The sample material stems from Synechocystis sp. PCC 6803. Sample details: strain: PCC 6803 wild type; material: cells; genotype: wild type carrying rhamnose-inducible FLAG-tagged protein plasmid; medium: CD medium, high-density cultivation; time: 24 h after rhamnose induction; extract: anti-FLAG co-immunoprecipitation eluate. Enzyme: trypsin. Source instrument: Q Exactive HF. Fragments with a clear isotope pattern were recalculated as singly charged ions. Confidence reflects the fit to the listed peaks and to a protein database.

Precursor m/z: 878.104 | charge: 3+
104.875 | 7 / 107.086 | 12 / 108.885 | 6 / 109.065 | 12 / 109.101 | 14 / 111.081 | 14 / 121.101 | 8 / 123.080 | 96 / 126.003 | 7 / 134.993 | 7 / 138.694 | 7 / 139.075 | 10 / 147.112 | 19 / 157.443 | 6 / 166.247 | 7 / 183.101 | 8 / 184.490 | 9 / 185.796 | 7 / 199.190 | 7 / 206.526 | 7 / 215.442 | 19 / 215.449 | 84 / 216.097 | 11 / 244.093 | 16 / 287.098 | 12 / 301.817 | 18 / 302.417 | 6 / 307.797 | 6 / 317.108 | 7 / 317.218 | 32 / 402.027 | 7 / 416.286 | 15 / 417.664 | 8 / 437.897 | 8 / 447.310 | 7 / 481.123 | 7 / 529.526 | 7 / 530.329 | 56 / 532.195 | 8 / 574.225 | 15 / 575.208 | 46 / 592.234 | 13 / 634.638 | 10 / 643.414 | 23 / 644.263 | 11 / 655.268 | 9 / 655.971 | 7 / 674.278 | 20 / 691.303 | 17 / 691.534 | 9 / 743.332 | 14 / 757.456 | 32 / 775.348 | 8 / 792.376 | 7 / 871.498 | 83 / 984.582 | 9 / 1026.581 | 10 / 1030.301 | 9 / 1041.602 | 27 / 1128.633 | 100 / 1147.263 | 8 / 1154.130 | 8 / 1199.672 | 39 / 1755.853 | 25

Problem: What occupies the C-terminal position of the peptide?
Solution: K (lysine).

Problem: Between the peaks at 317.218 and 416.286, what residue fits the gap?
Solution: The separation is 99.068, consistent with valine (V) at residue mass 99.068.

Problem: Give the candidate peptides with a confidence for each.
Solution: QDSNFVVTNADGNAASGINNINVGLK, 99%

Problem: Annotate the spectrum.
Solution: 147.112 y1+ | 216.097 a2+ | 244.093 b2+ | 287.098 DGN internal | 317.108 DSN internal | 317.218 y3+ | 416.286 y4+ | 530.329 y5+ | 574.225 b5-H2O+ | 575.208 b5-NH3+ | 592.234 b5+ | 643.414 y6+ | 674.278 b6-NH3+ | 691.303 b6+ | 757.456 y7+ | 871.498 y8+ | 984.582 y9+ | 1041.602 y10+ | 1128.633 y11+ | 1199.672 y12+

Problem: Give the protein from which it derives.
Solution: Sll0529 protein (sll0529, Q55517), residues 402 to 427.

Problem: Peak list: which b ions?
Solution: b2, b5 and b6.